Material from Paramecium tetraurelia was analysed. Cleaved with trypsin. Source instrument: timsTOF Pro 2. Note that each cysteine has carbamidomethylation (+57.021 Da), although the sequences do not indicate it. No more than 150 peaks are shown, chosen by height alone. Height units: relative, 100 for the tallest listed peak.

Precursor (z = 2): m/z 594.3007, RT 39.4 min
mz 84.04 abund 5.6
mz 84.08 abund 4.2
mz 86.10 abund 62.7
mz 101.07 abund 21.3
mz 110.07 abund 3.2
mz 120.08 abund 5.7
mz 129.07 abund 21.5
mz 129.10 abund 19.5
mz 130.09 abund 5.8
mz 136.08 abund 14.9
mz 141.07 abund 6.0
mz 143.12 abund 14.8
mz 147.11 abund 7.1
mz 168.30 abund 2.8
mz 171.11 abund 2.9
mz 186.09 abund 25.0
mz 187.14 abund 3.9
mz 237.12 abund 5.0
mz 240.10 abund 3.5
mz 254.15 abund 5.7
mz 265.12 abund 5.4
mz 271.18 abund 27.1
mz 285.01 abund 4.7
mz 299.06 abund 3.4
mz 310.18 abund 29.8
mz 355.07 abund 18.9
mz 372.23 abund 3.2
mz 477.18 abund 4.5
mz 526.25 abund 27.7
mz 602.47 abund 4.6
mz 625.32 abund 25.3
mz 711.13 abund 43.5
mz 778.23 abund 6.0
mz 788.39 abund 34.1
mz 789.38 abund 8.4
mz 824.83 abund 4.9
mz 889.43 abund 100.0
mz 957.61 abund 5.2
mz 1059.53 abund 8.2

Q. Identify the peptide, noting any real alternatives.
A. GAGLTYVSEYK [0.99]

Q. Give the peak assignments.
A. 84.04 (imm E-H2O), 84.08 (imm K-NH3), 86.10 (imm L/I), 101.07 (a2), 129.07 (b2), 129.10 (y1-H2O), 130.09 (y1-NH3), 136.08 (imm Y), 143.12 (internal GL-CO), 147.11 (y1), 171.11 (internal GL), 186.09 (b3), 237.12 (internal TY-CO), 265.12 (internal TY), 310.18 (y2), 526.25 (y4), 625.32 (y5), 788.39 (y6), 889.43 (y7), 1059.53 (y9)